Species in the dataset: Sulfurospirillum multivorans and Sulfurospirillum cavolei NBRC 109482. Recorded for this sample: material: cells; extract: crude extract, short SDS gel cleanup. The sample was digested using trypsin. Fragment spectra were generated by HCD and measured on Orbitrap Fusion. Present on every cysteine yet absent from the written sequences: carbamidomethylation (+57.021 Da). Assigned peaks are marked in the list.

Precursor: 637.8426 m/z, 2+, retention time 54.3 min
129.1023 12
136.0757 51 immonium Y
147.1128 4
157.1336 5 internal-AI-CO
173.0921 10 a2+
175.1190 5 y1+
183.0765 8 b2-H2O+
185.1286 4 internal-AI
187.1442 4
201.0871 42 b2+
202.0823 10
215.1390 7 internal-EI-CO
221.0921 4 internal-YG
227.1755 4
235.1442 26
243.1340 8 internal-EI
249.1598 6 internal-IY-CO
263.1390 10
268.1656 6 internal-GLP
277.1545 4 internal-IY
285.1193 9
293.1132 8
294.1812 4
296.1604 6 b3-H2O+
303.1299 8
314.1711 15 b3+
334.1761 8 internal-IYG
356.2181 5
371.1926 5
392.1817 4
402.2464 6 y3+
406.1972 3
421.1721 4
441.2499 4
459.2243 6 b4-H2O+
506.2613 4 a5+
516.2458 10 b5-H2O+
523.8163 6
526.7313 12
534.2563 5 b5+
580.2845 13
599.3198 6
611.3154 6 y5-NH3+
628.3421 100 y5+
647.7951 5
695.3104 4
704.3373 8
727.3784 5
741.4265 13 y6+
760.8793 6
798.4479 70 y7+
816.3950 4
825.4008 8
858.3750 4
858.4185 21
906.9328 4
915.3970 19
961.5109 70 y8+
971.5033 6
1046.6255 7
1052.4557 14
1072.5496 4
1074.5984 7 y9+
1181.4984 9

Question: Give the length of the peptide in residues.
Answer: 11 amino acid residues.

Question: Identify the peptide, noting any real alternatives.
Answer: EAIYGLPEINR
Match probability: 99%
Probable co-eluting peptide: VYEILLEHGYDYGNRA (3+), giving 263.1390 b2+, 392.1817 b3+, 580.2845 y5+, 695.3104 y6+, 858.3750 y7+, 915.3970 y8+, 1052.4557 y9+, 1181.4984 y10+